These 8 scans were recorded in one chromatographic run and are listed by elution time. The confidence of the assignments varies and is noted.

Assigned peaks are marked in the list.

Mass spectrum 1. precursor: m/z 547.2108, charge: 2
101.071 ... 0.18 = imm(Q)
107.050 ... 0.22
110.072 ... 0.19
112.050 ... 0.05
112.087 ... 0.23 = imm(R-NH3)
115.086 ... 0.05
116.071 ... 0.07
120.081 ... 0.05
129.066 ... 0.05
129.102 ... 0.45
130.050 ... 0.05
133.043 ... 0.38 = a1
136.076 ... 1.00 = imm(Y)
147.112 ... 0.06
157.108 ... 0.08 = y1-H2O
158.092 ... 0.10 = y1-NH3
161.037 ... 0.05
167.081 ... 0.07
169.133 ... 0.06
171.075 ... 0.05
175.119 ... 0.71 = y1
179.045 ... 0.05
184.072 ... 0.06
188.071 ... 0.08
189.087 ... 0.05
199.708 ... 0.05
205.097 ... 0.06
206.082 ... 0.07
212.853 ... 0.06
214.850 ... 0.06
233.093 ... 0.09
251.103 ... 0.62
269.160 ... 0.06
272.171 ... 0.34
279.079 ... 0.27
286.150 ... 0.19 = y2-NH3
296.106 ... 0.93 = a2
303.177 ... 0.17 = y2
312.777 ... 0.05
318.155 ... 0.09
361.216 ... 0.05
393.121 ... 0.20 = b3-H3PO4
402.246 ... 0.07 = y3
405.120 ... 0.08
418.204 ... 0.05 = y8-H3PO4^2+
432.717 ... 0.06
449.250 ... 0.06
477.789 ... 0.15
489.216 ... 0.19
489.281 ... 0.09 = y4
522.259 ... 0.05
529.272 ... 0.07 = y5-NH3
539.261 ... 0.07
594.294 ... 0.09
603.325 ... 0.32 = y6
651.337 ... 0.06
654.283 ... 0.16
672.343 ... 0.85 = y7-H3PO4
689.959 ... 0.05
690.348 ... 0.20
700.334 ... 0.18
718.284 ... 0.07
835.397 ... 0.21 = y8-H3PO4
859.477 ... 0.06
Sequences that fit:
  C(cam)YS(ph)GGSVQR	99%
Calculated monoisotopic mass: 1092.4060 Da

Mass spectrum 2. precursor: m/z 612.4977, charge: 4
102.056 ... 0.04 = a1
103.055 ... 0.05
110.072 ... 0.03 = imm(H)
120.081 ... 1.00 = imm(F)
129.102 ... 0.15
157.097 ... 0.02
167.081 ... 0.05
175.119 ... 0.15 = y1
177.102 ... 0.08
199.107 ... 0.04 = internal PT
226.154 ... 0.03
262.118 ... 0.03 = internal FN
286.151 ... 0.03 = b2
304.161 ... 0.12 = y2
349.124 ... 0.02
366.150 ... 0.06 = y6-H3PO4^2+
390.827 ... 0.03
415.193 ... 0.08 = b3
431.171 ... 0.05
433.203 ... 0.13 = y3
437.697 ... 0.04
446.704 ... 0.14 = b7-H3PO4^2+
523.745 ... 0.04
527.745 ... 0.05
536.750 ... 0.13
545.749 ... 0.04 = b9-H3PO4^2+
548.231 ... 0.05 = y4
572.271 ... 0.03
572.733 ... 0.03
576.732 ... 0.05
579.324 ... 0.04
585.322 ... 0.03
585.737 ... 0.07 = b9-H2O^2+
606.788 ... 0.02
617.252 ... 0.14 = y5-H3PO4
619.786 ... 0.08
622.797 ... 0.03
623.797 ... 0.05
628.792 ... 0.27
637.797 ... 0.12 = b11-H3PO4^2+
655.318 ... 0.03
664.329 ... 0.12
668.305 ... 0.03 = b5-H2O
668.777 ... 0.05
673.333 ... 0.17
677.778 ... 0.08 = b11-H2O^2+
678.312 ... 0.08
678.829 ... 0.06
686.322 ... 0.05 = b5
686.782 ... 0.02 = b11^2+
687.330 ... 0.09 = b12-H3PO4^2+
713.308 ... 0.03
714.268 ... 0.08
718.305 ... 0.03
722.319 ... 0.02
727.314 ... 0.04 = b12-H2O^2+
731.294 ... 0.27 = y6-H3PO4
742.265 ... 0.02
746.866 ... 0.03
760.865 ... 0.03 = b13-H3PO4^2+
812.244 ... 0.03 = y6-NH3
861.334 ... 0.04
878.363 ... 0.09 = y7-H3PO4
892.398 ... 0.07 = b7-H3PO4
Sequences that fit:
  ERERDHS(ph)PTPSVFNS(ph)DEER	95%
Calculated monoisotopic mass: 2445.9588 Da | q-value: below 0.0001

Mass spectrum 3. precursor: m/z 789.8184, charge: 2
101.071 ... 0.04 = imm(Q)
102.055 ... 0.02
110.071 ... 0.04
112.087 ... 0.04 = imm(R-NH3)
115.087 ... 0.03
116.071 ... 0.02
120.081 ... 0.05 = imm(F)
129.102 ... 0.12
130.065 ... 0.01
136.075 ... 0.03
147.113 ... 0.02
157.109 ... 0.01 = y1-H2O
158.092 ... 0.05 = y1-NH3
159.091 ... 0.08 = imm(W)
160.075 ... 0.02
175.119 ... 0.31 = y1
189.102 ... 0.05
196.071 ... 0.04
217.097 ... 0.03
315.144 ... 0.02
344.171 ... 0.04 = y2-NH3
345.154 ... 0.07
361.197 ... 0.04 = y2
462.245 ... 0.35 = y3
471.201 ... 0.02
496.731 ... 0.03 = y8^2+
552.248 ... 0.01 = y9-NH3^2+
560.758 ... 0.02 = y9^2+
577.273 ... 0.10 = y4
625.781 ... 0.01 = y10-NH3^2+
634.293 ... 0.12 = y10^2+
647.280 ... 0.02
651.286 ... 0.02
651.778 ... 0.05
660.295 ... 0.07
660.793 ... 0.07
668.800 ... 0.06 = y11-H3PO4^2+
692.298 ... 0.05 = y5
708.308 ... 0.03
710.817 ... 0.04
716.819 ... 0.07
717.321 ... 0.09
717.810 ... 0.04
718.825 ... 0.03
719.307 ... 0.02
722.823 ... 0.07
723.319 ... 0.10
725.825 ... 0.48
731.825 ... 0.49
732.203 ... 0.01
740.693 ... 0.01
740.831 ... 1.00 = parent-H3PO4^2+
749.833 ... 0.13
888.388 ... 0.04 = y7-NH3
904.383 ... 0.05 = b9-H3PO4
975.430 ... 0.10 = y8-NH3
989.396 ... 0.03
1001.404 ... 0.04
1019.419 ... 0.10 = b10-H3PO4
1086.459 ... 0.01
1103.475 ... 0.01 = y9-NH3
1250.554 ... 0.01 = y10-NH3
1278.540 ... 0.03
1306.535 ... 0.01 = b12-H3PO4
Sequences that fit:
  GSS(ph)FQSGRDDTWR	95%
  GS(ph)SFQSGRDDTWR	5%
The site of the modification is ambiguous.
Calculated monoisotopic mass: 1577.6260 Da | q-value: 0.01

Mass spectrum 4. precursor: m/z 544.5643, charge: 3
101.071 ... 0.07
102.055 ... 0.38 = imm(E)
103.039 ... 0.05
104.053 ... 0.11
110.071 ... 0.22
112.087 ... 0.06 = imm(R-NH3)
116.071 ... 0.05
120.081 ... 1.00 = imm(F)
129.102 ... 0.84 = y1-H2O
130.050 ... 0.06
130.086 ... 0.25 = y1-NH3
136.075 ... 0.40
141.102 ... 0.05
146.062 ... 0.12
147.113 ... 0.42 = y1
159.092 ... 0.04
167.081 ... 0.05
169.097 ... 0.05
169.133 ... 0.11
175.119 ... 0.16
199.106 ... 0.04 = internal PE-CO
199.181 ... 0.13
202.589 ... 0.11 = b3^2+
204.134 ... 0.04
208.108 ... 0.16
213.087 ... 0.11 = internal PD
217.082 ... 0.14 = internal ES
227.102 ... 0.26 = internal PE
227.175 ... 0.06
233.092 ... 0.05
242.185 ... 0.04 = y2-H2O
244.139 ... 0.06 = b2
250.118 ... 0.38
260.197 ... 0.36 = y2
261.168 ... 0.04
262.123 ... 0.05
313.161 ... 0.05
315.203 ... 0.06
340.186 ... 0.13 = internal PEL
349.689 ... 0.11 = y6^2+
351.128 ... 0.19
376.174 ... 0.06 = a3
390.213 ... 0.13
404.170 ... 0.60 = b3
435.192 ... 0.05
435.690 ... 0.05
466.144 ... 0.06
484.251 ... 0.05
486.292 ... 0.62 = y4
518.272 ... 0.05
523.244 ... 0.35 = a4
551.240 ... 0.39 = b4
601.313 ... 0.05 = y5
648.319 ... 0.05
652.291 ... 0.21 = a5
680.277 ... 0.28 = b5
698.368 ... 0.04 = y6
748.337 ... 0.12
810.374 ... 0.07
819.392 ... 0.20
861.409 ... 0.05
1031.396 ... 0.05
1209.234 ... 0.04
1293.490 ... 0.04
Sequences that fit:
  RSC(cam)FESS(ph)PDPELK	55%
  RSC(cam)FES(ph)SPDPELK	40%
The site of the modification is ambiguous.

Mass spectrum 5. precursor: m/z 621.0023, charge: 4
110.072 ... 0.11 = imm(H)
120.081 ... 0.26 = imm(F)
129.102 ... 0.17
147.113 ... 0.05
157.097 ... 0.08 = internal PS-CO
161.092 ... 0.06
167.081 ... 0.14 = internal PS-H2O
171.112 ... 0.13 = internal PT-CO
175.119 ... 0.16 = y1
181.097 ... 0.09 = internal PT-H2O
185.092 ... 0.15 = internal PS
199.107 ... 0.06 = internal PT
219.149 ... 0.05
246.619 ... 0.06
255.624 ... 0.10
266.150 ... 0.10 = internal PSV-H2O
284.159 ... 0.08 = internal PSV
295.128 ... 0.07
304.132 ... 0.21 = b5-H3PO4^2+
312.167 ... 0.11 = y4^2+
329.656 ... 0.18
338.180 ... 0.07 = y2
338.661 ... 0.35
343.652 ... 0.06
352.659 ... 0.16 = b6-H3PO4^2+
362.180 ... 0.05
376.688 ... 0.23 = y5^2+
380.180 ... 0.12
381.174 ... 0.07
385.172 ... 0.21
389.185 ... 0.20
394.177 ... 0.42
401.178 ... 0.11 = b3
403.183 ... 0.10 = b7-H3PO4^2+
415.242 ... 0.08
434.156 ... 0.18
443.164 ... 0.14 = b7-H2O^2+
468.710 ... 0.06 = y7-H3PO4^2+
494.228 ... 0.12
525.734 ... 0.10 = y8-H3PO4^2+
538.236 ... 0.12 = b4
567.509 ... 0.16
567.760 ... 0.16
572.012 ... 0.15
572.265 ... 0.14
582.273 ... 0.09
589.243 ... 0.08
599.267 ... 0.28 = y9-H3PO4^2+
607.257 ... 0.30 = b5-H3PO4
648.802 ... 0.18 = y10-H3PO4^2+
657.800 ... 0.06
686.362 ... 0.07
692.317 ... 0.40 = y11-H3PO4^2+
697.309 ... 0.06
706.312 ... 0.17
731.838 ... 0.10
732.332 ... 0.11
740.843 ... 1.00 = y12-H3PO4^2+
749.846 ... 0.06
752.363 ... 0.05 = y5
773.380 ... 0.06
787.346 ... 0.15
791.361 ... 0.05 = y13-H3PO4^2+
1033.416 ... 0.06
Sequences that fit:
  ERDHS(ph)PTPSVFNS(ph)DEERYR	98%
Calculated monoisotopic mass: 2479.9795 Da

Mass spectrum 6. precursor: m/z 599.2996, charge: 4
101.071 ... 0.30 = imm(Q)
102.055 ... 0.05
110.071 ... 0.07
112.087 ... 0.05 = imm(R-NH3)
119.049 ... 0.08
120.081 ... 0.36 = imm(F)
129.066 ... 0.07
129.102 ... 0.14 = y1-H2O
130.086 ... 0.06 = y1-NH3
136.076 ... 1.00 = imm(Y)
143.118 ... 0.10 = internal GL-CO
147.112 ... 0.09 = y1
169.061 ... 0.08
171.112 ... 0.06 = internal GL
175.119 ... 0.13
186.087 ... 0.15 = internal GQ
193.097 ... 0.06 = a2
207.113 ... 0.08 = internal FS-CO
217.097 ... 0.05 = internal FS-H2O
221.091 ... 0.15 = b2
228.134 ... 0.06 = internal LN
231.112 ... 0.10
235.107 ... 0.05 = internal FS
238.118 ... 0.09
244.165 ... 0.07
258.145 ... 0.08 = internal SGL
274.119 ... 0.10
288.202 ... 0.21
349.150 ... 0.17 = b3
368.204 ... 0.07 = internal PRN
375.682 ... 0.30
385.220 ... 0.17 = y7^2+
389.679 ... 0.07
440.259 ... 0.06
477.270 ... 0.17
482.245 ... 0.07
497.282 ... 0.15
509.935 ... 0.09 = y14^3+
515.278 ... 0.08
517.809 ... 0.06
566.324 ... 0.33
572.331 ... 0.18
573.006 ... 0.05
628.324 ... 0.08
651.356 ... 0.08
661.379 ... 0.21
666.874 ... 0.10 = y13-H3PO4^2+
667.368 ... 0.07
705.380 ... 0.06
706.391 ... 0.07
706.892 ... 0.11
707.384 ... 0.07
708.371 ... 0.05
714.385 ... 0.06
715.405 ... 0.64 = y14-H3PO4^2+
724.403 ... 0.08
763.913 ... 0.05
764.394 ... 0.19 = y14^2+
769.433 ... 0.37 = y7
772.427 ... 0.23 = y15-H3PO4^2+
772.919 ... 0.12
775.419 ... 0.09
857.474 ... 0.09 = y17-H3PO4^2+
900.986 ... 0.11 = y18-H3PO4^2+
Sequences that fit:
  YGQFSGLNPGGRPIT(ph)PPRNSAK	90%
Calculated monoisotopic mass: 2393.1641 Da

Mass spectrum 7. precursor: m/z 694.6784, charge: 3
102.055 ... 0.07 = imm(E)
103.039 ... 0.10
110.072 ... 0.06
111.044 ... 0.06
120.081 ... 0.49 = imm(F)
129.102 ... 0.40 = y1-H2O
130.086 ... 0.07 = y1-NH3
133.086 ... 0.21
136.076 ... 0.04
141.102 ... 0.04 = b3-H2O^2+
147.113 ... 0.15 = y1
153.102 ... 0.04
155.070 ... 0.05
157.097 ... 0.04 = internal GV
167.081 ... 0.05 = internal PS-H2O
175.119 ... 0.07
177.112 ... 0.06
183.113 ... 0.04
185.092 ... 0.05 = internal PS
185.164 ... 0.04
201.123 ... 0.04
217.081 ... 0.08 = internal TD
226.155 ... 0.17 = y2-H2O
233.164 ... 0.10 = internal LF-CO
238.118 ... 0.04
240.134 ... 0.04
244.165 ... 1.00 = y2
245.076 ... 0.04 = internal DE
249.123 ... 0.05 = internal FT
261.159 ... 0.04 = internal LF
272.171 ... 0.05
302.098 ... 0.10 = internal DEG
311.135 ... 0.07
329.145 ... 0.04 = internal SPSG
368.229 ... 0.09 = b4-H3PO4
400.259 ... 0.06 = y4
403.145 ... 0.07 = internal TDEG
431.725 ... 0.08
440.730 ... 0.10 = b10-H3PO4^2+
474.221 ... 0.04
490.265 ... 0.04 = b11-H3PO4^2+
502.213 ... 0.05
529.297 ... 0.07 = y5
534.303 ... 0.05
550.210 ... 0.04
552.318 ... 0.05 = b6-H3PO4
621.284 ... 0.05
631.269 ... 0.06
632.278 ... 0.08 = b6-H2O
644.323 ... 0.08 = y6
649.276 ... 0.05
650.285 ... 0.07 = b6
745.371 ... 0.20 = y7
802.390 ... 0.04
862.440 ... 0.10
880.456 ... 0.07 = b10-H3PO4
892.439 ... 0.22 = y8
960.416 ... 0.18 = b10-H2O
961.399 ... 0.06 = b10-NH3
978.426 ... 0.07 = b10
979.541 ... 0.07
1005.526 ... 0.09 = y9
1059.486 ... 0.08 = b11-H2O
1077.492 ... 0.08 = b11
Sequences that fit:
  KVAS(ph)PSPSGSVLFTDEGVPK	85%
  KVASPS(ph)PSGSVLFTDEGVPK	15%
The site of the modification is ambiguous.
Calculated monoisotopic mass: 2081.0082 Da | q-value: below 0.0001

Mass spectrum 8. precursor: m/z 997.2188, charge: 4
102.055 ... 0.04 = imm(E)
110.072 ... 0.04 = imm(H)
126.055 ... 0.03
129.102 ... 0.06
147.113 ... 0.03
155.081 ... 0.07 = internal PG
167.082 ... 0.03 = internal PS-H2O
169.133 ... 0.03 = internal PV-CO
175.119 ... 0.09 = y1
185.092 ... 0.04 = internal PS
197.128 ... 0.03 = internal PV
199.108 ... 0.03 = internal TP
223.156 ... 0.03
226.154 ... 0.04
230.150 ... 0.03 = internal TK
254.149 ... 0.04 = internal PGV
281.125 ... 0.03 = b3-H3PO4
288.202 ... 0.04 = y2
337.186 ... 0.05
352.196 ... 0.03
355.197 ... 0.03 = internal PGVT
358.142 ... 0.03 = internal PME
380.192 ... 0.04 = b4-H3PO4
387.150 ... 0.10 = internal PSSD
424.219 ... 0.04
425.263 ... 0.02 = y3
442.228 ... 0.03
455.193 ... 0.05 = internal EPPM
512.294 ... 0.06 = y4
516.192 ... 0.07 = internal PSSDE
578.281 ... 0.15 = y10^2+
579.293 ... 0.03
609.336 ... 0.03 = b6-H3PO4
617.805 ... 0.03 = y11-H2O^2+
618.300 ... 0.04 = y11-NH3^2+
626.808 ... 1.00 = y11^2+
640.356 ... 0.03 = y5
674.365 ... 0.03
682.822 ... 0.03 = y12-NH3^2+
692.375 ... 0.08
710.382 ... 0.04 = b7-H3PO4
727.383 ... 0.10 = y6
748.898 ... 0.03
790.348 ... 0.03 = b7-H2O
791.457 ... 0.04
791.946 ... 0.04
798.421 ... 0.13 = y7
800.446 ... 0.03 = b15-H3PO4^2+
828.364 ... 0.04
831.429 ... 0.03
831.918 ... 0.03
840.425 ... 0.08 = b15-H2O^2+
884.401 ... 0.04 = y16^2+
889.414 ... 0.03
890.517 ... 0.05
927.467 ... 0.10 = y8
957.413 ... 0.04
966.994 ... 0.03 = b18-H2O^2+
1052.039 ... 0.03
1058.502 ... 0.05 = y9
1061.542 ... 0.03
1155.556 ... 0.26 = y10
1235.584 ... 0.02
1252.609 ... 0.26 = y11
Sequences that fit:
  NS(ph)PVTKTPPRDLPTIPGVTS(ph)PSSDEPPMEASQSHLR	40%
  NS(ph)PVTKTPPRDLPT(ph)IPGVTSPSSDEPPMEASQSHLR	30%
  NS(ph)PVTKT(ph)PPRDLPTIPGVTSPSSDEPPMEASQSHLR	15%
  NS(ph)PVTKTPPRDLPTIPGVT(ph)SPSSDEPPMEASQSHLR	5%
The site of the modification is ambiguous.

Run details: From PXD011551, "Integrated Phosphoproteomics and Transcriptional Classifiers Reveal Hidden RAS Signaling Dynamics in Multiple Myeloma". Species: Homo sapiens. Cells lysed in guanidine HCl, trypsin digested, desalted on C18, phosphopeptides enriched by Fe3+-IMAC; nanoLC 3.5 h gradient on C18, Q Exactive Plus, data-dependent HCD, label-free. Recorded for this sample: health: multiple myeloma; strain: AMO-1; extract: phosphopeptide enrichment (Fe3+-IMAC). Digestion was done with trypsin. Fragmentation by HCD; spectra measured on Q Exactive Plus.